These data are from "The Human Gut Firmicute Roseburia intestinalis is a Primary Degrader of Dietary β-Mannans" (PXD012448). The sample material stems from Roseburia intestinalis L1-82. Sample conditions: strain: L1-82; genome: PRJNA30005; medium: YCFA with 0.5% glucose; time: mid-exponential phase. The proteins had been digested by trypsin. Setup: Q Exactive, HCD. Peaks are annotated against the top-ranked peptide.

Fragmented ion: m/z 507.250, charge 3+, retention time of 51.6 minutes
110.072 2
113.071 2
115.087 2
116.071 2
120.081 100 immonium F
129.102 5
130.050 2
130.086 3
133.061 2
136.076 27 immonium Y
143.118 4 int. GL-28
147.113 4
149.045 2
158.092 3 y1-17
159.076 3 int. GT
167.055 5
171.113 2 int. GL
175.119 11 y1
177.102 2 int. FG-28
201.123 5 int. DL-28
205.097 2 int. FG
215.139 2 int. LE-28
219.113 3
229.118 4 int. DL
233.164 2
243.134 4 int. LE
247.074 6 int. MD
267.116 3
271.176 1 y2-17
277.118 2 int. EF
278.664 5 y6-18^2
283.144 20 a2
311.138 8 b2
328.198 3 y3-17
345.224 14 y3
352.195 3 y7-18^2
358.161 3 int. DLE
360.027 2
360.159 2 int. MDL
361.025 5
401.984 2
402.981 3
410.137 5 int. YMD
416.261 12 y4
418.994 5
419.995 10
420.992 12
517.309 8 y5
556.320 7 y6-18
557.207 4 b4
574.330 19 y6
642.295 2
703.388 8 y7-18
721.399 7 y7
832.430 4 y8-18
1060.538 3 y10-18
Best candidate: FYMDLEFGTAGLR (confident, 99%)
Intensity explained: 79%
Backbone bonds with an ion: 8 of 12
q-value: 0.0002
From protein: Phosphoglucomutase (pgcA_2, C7G8F2)
Location: 38-50
Species: Roseburia intestinalis
Precursor neutral mass: 1518.728 Da
Order not fixed by the main ion series: F1-Y2, M3-D4, L5-E6, G11-L12